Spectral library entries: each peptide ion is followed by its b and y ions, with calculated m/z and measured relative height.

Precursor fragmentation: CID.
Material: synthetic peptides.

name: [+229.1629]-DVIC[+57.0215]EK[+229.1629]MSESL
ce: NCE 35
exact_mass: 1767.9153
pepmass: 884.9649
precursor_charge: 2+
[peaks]
345.197, 38 b1; 444.266, 20 b2; 526.778, 1 y7^2; 557.350, 16 b3; 566.249, 1 y5; 602.344, 31 b6^2; 606.794, 2 y8^2; 667.864, 24 b7^2;
711.380, 30 b8^2; 712.870, 10 y10^2; 717.380, 10 b4; 775.902, 100 b9^2; 819.418, 61 b10^2; 846.423, 20 b5; 923.507, 19 y6; 1052.550, 10 y7;
1203.681, 4 b6; 1212.580, 28 y8; 1325.664, 16 y9; 1334.721, 1 b7; 1424.733, 14 y10
$$$$

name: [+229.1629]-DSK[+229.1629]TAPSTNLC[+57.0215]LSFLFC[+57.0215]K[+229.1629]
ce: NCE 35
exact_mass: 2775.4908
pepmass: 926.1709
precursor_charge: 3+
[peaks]
345.197, 5 b1; 376.276, 13 y1; 445.771, 4 b4^2; 472.267, 3 y5^2; 481.290, 9 b5^2; 515.783, 1 y6^2; 529.816, 2 b6^2; 536.306, 23 y2;
572.325, 1 y7^2; 573.332, 3 b7^2; 623.856, 4 b8^2; 680.877, 41 b9^2; 683.375, 100 y3; 737.419, 33 b10^2; 765.904, 1 y10^2; 789.487, 4 b3;
796.459, 42 y4; 816.428, 6 y11^2; 817.435, 54 b11^2; 859.944, 9 y12^2; 873.977, 53 b12^2; 890.535, 14 b4; 908.470, 50 y13^2; 917.493, 10 b13^2;
943.527, 29 y5; 961.572, 18 b5; 991.027, 27 b14^2; 1030.559, 47 y6; 1047.569, 44 b15^2; 1121.103, 10 b16^2; 1143.643, 17 y7; 1145.657, 3 b7;
1173.142, 1 y16^2; 1201.118, 6 b17^2; 1216.658, 16 y17^2; 1246.704, 2 b8; 1303.674, 18 y8; 1360.747, 4 b9; 1416.758, 2 y9; 1473.831, 4 b10;
1530.801, 3 y10; 1633.862, 2 b11; 1815.933, 3 y13
$$$$

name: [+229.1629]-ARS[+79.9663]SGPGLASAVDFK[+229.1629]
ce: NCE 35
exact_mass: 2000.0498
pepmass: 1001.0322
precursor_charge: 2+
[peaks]
301.207, 2 b1; 376.276, 42 y1; 457.308, 5 b2; 483.777, 1 y7^2; 518.263, 1 b8^2; 523.344, 100 y2; 540.319, 1 y8^2; 553.781, 1 b9^2;
568.829, 2 y9^2; 597.297, 3 b10^2; 617.356, 3 y10^2; 624.307, 3 b3; 632.816, 5 b11^2; 638.371, 15 y3; 645.866, 3 y11^2; 682.350, 2 b12^2;
689.382, 4 y12^2; 711.339, 3 b4; 737.440, 10 y4; 739.864, 5 b13^2; 768.360, 13 b5; 772.882, 11 y13^2; 808.477, 11 y5; 813.398, 28 b14^2;
850.932, 9 y14^2; 865.413, 8 b6; 895.509, 20 y6; 922.435, 21 b7; 966.546, 18 y7; 1035.519, 7 b8; 1079.630, 6 y8; 1106.556, 9 b9;
1136.651, 5 y9; 1193.588, 3 b10; 1233.704, 16 y10; 1264.625, 5 b11; 1290.725, 15 y11; 1363.693, 9 b12; 1377.758, 13 y12; 1478.720, 50 b13;
1544.756, 5 y13; 1625.789, 6 b14
$$$$

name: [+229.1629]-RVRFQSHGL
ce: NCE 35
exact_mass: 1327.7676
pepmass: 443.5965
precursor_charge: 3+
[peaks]
189.123, 4 y2; 326.182, 2 y3; 386.271, 2 b1; 394.758, 14 b4^2; 413.214, 2 y4; 422.725, 100 y7^2; 458.788, 2 b5^2; 485.340, 1 b2;
502.304, 5 b6^2; 541.273, 2 y5; 570.833, 12 b7^2; 599.344, 12 b8^2
$$$$

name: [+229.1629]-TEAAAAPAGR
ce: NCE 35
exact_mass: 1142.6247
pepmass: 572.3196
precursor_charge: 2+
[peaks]
175.119, 15 y1; 232.140, 2 y2; 236.137, 1 y5^2; 303.178, 8 y3; 331.218, 18 b1; 342.693, 19 y8^2; 400.230, 33 y4; 407.214, 1 y9^2;
460.260, 61 b2; 471.267, 17 y5; 531.298, 26 b3; 542.305, 73 y6; 602.335, 21 b4; 613.342, 44 y7; 673.372, 50 b5; 684.379, 48 y8;
744.409, 100 b6; 813.421, 18 y9; 841.462, 6 b7; 912.499, 9 b8; 969.520, 21 b9
$$$$

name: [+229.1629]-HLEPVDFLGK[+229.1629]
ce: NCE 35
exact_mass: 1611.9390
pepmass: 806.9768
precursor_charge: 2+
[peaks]
367.229, 30 b1; 376.276, 27 y1; 433.297, 11 y2; 480.313, 26 b2; 502.803, 3 y7^2; 546.381, 12 y3; 567.324, 2 y8^2; 590.832, 1 b8^2;
609.356, 87 b3; 619.343, 1 b9^2; 693.450, 84 y4; 706.409, 4 b4; 907.545, 4 y6; 920.504, 55 b6; 1004.598, 100 y7; 1067.572, 7 b7;
1133.640, 33 y8; 1180.656, 13 b8; 1237.678, 6 b9; 1246.724, 36 y9
$$$$

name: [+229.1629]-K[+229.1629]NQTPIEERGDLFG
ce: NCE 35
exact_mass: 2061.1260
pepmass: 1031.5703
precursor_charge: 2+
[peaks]
587.428, 10 b1; 635.382, 2 b7^2; 664.341, 8 y6; 699.903, 4 b8^2; 701.471, 10 b2; 777.954, 9 b9^2; 793.384, 21 y7; 806.465, 5 b10^2;
829.530, 10 b3; 863.978, 100 b11^2; 920.520, 9 b12^2; 922.427, 5 y8; 930.577, 14 b4; 994.054, 39 b13^2; 1132.563, 16 y10; 1140.714, 6 b6;
1233.611, 4 y11; 1269.757, 22 b7; 1361.670, 2 y12; 1398.799, 8 b8; 1475.713, 9 y13
$$$$

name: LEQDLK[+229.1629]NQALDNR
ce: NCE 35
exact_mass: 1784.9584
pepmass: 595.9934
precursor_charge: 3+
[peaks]
175.119, 3 y1; 243.134, 14 b2; 289.162, 38 y2; 358.688, 4 y6^2; 371.193, 8 b3; 404.189, 21 y3; 415.709, 8 y7^2; 478.784, 42 b6^2;
486.219, 11 b4; 517.273, 47 y4; 535.806, 29 b7^2; 588.310, 64 y5; 599.304, 4 b5; 635.354, 39 b9^2; 650.880, 34 y9^2; 691.896, 18 b10^2;
708.394, 34 y10^2; 716.369, 18 y6; 749.409, 50 b11^2; 772.423, 100 y11^2; 806.431, 20 b12^2; 830.411, 58 y7; 836.944, 11 y12^2; 956.561, 5 b6;
1070.604, 3 b7
$$$$